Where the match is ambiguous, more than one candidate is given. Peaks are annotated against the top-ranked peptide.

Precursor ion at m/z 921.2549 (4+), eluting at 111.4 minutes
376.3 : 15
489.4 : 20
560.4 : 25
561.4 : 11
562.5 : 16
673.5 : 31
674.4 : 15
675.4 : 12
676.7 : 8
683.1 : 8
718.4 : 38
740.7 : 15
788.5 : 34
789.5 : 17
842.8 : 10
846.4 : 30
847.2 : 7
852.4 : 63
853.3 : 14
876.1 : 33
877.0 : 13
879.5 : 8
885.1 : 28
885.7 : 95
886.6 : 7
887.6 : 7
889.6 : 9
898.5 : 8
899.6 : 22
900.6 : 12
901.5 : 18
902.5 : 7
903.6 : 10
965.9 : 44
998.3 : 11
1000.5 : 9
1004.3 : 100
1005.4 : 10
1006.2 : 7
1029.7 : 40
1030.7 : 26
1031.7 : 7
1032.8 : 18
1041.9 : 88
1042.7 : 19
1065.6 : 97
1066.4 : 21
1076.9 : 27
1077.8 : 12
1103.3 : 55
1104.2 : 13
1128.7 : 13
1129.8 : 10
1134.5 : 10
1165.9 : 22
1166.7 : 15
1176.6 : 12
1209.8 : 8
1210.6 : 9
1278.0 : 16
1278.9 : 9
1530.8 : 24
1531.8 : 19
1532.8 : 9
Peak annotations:
376.3  y1+ +K(+229.16)
489.4  y2+ +L
560.4  y3+ +A
673.5  y4+ +I
1029.7  y7+ +IQD
676.7  y10++ +SHV
1076.9  y15++
718.4  y15+++
1134.5  y16++ +D
901.5  b6+
1000.5  b7+ +V
1530.8  b12+
1165.9  b17++
1004.3  b23+++
1041.9  b24+++ +I
898.5  y6-H2O+
899.6  y6-NH3+
788.5  b5+ or y5+
852.4  y19+++ or b19+++
965.9  y22+++ or b22+++
1128.7  b8+ or y8+
1278.0  y19++ or b19++
561.4  y3+ isotope
674.4  y4+ isotope
900.6  y6-NH3+ isotope
902.5  b6+ isotope
1030.7  y7+ isotope
1531.8  b12+ isotope
Assignment: (+229.16)-EMGQLIVQSAEDPEK(+229.16)SESHVIQDIALK(+229.16)
Assignment confidence: firm, 99%
Modified residues: a TMT 6/10/11-plex tag on the N-terminus, a TMT 6/10/11-plex tag on K15 and a TMT 6/10/11-plex tag on K27
Molecular formula: C152[13C]12H272N37[15N]3O52S
Theoretical neutral mass: 3680.9904 Da
Mass error: +0.0 ppm
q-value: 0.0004
Source protein: DENN domain-containing protein 10 (DENND10, Q8TCE6)
Organism: Homo sapiens
Stretches of unproven order: E1-I6, Q8-E11, P13-E17, S18-V20, I21-D23

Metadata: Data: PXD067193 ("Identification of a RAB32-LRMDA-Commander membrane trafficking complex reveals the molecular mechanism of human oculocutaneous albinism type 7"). organism=Homo sapiens. The sample: material: GFP-trap pulldown from cultured cells; treatment: GFP-trap pull-down; method: TMT 10plex, high-pH fractionated, SPS-MS3, Proteome Discoverer result file. Proteolysis was carried out with trypsin. Fragmentation was done with CID. MS2 resolution: low (0.5 m/z tolerance).